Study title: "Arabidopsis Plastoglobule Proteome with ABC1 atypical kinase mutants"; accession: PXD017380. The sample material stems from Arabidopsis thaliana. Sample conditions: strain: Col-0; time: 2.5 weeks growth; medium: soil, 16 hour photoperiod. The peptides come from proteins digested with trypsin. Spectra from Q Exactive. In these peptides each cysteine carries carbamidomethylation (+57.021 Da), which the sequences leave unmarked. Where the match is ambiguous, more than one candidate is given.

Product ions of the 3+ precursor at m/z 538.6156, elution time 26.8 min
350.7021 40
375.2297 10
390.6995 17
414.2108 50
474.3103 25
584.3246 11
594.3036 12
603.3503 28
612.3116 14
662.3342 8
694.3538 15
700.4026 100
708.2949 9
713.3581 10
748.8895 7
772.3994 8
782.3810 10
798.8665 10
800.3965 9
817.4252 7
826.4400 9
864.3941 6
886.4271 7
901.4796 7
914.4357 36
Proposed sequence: [Acetyl]-RTNPTTSNPEVSIR - 99%
Modifications: acetylation on the N-terminus
Calculated mass: 1612.8169 Da
Precursor error: +5.0 ppm
Matched intensity: 77%
Taxon: Arabidopsis thaliana
Neutral mass: 1612.825 Da
Order taken from the database: R1-N3, P4-T5, S12-R14
Annotation:
350.7021 40 y6++
375.2297 10 y3
390.6995 17 none
414.2108 50 b3
474.3103 25 y4
584.3246 11 none
594.3036 12 b5-H2O
603.3503 28 y5
612.3116 14 b5
662.3342 8 none
694.3538 15 none
700.4026 100 y6
708.2949 9 none
713.3581 10 b6
748.8895 7 none
772.3994 8 a7
782.3810 10 b7-H2O
798.8665 10 none
800.3965 9 b7
817.4252 7 none
826.4400 9 none
864.3941 6 none
886.4271 7 none
901.4796 7 y8
914.4357 36 b8